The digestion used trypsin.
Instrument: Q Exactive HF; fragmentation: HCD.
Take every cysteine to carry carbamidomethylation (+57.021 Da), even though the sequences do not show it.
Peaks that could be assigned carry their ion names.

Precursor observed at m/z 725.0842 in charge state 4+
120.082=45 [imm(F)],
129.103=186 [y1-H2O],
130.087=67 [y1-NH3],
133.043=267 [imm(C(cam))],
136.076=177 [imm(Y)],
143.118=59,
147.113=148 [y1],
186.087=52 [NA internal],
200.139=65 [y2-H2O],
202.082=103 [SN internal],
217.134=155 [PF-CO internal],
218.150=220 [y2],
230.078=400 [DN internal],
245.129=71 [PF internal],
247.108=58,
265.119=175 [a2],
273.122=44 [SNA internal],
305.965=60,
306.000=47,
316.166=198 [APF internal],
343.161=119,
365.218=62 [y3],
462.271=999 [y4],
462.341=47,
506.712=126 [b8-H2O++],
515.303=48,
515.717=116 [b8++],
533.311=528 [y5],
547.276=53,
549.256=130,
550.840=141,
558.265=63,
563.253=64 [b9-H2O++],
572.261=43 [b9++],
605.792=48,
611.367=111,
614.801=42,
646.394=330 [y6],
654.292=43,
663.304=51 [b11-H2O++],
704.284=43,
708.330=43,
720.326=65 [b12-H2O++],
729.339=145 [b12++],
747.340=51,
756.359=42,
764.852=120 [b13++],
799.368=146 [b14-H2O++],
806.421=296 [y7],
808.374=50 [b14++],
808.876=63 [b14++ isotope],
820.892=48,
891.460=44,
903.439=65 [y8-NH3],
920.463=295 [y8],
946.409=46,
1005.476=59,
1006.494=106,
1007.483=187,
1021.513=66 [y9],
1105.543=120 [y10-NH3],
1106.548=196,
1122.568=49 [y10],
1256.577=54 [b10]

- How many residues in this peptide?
  Residues: 25.

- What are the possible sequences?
  EYDNEKHNIISNASCTTNCLAPFAK (0.99)

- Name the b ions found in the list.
  b8, b9, b10, b12, b13 and b14.

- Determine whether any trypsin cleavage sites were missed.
  The count is 1, after K6.

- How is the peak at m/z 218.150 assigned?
  That peak, m/z 218.150, is y2: the last 2 residues (AK), charge 1+.

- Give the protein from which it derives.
  Glyceraldehyde-3-phosphate dehydrogenase (gapB, Q186X6), residues 141 to 165.